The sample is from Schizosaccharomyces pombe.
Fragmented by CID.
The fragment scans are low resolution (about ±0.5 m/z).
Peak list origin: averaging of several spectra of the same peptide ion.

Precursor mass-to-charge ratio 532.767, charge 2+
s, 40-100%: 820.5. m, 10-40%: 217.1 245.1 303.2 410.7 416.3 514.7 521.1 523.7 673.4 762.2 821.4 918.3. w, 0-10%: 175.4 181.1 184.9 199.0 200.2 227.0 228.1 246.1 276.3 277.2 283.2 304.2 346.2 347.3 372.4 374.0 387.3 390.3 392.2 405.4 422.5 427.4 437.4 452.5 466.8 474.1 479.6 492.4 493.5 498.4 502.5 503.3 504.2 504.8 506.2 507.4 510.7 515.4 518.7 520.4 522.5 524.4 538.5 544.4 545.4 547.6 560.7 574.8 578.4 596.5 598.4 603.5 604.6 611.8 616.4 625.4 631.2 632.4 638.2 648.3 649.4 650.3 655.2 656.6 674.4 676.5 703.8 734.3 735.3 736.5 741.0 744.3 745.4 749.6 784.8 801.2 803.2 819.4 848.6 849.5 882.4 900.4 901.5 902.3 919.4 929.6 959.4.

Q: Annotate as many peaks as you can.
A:
  303.2 y(3)
  416.3 y(4)
  544.4 y(5)
  673.4 y(6)
  820.5 y(7)
  410.7 y(7) 2+
  245.1 b(2)
  392.2 b(3)
  521.1 b(4)
  649.4 b(5)
  762.2 b(6)
  819.4 b(7)
  918.3 b(8)
  631.2 b(5)-H2O
  744.3 b(6)-H2O
  745.4 b(6)-NH3
  900.4 b(8)-H2O
  901.5 b(8)-NH3
  217.1 a(2)
  523.7 precursor-H2O 2+
  545.4 y(5) 13C
  650.3 b(5) 13C
  674.4 y(6) 13C
  821.4 y(7) 13C
  919.4 b(8) 13C

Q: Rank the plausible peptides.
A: DEFEQLGVK - near certain

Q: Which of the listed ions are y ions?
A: y3, y4, y5, y6 and y7.

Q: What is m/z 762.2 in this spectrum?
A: Ion: b(6). m/z: 762.2. Corresponds to the first 6 residues (DEFEQL), charge 1+.

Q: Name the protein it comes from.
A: Multifunctional protein ura1 (ura1, Q09794), residues 571 to 579.